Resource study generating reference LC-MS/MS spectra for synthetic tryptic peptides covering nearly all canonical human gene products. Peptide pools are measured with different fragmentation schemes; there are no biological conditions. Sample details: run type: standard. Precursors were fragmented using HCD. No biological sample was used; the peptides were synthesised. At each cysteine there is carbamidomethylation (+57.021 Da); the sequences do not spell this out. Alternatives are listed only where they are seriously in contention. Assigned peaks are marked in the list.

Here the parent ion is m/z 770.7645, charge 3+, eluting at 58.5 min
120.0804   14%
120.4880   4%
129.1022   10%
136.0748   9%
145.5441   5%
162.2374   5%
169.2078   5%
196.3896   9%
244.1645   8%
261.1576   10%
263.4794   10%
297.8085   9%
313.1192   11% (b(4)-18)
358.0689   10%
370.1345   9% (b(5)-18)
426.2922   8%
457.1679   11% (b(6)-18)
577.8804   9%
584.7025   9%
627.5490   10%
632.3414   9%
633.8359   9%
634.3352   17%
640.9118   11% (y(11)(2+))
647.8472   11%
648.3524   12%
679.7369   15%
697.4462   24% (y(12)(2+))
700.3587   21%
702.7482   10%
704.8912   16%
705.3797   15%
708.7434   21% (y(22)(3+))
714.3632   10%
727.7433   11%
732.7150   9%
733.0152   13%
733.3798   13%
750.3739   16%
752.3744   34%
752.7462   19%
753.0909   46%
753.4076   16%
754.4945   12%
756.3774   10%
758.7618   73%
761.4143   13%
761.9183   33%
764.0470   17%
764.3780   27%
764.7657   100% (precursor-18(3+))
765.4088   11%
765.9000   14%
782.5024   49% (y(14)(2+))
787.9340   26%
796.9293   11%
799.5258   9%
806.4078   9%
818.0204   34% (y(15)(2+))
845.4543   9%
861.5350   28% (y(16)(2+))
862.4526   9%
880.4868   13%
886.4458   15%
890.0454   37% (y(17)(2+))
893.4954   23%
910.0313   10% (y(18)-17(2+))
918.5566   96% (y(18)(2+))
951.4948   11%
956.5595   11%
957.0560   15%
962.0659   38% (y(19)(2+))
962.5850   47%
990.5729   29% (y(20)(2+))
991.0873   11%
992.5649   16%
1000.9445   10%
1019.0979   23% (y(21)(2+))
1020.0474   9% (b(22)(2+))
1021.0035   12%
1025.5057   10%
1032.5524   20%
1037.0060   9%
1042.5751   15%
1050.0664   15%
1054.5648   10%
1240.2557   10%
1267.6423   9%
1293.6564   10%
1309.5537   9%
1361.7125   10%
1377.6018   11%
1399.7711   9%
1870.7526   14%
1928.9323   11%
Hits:
- EGSGGSGGSAGLLQQILSLKVVPR: strong, 90%
Modifications: none | Monoisotopic mass: 2309.2703 Da | Bond coverage: 12 of 23 | Observed mass: 2309.272 Da